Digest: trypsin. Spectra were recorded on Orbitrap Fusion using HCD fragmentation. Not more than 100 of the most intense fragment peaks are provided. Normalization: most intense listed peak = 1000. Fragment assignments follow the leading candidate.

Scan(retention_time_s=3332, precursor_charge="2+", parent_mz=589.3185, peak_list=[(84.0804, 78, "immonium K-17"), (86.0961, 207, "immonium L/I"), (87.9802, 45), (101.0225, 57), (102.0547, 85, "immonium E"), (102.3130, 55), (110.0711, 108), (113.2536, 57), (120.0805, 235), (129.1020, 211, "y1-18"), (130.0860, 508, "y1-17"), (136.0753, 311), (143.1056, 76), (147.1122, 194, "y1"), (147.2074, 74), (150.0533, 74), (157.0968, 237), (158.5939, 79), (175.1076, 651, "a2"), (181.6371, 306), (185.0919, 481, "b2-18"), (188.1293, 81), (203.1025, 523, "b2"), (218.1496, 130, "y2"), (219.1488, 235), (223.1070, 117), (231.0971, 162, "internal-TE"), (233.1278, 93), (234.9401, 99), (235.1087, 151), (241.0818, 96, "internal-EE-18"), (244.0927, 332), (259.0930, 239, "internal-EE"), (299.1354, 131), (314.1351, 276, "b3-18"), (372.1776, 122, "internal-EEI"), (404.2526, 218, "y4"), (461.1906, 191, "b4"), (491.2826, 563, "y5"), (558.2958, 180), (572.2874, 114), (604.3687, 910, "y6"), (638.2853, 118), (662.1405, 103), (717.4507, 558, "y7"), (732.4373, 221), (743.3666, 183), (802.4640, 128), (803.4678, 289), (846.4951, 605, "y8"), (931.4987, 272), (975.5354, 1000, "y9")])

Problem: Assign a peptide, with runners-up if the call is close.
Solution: TTEEILSSVAK - secure, 99%